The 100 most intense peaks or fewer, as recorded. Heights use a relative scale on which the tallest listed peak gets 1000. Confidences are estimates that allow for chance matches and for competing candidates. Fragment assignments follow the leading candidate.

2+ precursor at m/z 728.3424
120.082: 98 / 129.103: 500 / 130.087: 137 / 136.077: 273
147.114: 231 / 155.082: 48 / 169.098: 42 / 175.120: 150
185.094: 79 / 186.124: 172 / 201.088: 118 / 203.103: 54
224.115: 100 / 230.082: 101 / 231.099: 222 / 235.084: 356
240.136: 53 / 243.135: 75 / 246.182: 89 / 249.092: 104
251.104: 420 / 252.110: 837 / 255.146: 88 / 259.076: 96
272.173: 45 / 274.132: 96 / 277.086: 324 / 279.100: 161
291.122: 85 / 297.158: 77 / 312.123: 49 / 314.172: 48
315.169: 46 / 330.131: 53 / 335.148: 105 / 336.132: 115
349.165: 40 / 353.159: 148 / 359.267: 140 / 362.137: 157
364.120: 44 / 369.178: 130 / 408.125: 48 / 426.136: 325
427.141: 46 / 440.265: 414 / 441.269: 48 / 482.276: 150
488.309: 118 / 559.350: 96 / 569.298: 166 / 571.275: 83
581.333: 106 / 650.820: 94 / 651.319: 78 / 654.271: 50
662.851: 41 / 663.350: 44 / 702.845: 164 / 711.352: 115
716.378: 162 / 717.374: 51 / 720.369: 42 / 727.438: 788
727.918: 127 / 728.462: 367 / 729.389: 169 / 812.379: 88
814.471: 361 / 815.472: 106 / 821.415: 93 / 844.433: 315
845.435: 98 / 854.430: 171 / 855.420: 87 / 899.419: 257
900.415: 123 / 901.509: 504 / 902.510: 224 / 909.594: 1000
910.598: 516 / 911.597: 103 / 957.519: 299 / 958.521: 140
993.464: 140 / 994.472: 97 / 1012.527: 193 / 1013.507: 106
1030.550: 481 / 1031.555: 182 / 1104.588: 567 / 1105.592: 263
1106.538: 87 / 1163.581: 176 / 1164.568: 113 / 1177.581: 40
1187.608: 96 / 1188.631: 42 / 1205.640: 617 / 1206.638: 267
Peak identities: [(147.11, "y1"), (246.18, "y2"), (359.27, "y3"), (488.31, "y4"), (559.35, "y5"), (814.47, "y8"), (901.51, "y9"), (1030.55, "y10"), (1177.58, "y11"), (279.10, "b2"), (426.14, "b3"), (129.10, "y1-H2O"), (130.09, "y1-NH3"), (1012.53, "y10-H2O"), (1013.51, "y10-NH3"), (362.14, "b3-CH4SO"), (408.13, "b3-H2O"), (251.10, "a2"), (240.14, "internal-PAA"), (314.17, "internal-AEL"), (364.12, "internal-M[+15.9949]ES"), (369.18, "internal-PAAE"), (581.33, "internal-PAAELV"), (136.08, "Imm-Y"), (427.14, "b3 M+1"), (815.47, "y8 M+1"), (902.51, "y9 M+1"), (1031.56, "y10 M+1")]
Candidate sequences:
* DYM[+15.9949]ESSPAAELVK: very high, 99%
PTMs: oxidation on M3
Mass error: +7.1 ppm
Matched intensity: 29%
Cleavages seen: 9 of 12
Precursor neutral mass: 1454.670 Da
Order taken from the database: D1-Y2, S6-A8

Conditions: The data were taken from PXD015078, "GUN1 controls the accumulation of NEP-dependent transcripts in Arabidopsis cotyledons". Species sampled: Arabidopsis thaliana. Sample details: strain: Col-0; genotype: wild type; material: seedlings (cotyledons); treatment: lincomycin; time: 6 days after sowing; extract: soluble protein fraction. The proteins were cleaved with trypsin. MS/MS acquired on Q Exactive.